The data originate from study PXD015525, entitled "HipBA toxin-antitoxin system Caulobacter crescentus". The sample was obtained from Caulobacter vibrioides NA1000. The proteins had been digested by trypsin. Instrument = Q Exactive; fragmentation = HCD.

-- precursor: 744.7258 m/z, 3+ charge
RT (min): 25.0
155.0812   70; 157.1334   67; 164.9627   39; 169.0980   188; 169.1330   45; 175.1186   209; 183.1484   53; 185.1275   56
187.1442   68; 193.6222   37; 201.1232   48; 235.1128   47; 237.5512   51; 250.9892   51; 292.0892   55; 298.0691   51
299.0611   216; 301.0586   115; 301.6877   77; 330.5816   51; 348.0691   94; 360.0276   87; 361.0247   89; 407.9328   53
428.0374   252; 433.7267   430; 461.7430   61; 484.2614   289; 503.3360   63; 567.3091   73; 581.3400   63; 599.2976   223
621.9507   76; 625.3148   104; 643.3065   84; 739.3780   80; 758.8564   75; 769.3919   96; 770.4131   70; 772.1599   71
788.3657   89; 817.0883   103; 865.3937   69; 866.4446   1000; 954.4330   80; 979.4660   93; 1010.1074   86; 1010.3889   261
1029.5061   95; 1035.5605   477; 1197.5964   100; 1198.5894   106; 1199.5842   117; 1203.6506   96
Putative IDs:
  M[Oxidation]LNIHPSLLPAYPGLDTHAR: 90%
Mods: oxidation on M1
Precursor error: +1.5 ppm
Share of listed intensity explained: 51%
Bond coverage: 8 of 19
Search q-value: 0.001
Organism: Caulobacter vibrioides
Precursor neutral mass: 2231.156 Da
Residues the ladder does not order: M1-H5, P6-L8, P10-A11, G14-D16, T17-A19
Assignments: int. PG 155.0812, int. PA 169.0980, y(1) 175.1186, int. SL 201.1232, y(8)++ 433.7267, b(8)++ 461.7430, y(4) 484.2614, b(5) 625.3148, y(7) 769.3919, y(8) 866.4446, y(9) 1029.5061, b(9) 1035.5605, y(11) 1197.5964, y(11) M+1 1198.5894, y(11) M+2 1199.5842, b(11) 1203.6506